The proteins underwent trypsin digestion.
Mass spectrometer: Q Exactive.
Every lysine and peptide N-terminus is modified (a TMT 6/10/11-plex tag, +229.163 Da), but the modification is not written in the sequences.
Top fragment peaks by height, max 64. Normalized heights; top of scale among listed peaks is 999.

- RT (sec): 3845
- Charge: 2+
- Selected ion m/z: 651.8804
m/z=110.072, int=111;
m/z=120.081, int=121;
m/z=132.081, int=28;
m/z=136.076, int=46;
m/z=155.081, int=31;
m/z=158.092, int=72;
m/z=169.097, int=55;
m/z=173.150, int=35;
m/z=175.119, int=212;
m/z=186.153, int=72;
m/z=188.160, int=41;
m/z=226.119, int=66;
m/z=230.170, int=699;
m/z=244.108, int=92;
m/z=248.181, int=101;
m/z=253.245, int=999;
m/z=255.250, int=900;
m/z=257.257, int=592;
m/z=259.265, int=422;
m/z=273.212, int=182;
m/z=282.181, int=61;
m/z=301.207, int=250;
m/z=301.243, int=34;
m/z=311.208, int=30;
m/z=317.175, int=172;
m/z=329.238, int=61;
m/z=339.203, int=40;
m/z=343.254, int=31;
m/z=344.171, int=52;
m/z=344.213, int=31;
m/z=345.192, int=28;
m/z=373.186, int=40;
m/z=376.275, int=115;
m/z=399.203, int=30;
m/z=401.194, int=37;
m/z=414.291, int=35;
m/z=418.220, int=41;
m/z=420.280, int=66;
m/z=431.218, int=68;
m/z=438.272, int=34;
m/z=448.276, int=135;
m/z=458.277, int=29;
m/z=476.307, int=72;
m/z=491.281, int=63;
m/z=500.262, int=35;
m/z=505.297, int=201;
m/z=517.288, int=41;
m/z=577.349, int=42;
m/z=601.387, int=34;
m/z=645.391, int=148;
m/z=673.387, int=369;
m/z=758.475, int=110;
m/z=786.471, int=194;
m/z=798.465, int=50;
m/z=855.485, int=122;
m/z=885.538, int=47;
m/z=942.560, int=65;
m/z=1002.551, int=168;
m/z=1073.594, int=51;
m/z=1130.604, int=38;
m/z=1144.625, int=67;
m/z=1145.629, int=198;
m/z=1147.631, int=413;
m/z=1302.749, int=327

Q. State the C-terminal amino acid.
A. R = arginine.

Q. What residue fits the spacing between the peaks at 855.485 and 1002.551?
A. The interval measures 147.066 and matches phenylalanine (F), residue mass 147.068.

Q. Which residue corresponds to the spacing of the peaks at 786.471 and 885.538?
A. The observed gap, 99.067, agrees with the residue mass of valine (V), 99.068.

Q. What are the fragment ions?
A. 175.119 is y1 +R; 418.220 is y3 +GW; 517.288 is y4 +V; 798.465 is y7 +PAL; 855.485 is y8 +G; 1002.551 is y9 +F; 301.207 is b1 +A; 448.276 is b2 +F; 505.297 is b3 +G; 673.387 is b5 +PA; 786.471 is b6 +L; 885.538 is b7 +V; 942.560 is b8 +G; 158.092 is y1-NH3; 344.171 is y2-NH3; 401.194 is y3-NH3; 500.262 is y4-NH3; 273.212 is a1; 420.280 is a2; 645.391 is a5; 758.475 is a6; 1302.749 is prec; 226.119 is int GPA; 282.181 is int PAL; 339.203 is int GPAL; 373.186 is int FGPA; 438.272 is int PALVG; 120.081 is Imm-F; 230.170 is whole tag

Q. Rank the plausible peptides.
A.
#1 AFGPALVGWR - 99%

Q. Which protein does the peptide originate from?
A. Probable aquaporin TIP-type (KIW84_061473, A0A9D4W353, Pisum sativum), residues 203 to 212.

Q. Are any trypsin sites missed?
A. Count: 0.